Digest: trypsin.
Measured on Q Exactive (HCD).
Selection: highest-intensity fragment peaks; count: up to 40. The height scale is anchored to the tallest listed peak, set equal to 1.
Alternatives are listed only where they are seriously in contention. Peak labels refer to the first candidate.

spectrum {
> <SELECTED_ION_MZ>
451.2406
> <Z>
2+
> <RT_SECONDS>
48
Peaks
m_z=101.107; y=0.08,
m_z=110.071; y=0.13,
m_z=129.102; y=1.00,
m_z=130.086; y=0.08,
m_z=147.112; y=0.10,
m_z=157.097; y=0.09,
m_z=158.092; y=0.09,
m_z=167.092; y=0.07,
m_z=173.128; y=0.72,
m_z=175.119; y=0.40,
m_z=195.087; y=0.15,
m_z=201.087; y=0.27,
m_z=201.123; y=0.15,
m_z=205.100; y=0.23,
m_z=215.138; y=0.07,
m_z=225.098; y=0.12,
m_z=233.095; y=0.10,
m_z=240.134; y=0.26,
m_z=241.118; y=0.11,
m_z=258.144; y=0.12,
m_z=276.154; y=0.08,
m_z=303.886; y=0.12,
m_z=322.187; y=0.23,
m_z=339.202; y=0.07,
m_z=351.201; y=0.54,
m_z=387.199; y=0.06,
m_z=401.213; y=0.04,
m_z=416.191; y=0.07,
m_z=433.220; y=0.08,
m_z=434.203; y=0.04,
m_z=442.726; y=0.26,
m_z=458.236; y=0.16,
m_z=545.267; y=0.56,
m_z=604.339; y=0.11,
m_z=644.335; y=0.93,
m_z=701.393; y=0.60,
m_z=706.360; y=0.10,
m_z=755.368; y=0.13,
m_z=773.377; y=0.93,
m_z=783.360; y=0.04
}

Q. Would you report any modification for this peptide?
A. Yes, the peptide has deamidation on Q2.

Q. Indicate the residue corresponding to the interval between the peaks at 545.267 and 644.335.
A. The match is valine (V): gap 99.068, residue mass 99.068.

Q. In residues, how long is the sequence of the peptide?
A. Length: 8 residues.

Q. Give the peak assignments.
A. 644.335 [y6+] | 773.377 [y7+] | 545.267 [y5+] | 175.119 [y1+] | 240.134 [b2-H2O+] | 442.726 [precursor-NH3++] | 458.236 [y4+] | 755.368 [y7-H2O+] | 258.144 [b2+] | 241.118 [b2-NH3+] | 158.092 [y1-NH3+] | 101.107 [a1+] | 339.202 [b3-H2O+] | 401.213 [y3+]

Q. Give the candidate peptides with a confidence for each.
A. KQ(+0.98)VSGPER
Probability: 99%

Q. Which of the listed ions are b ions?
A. b2.

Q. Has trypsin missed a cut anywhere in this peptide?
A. Missed cleavage count: 1; located after K1.

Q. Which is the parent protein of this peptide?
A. Alpha-crystallin B chain (CRYAB, P02511), residues 150 to 157.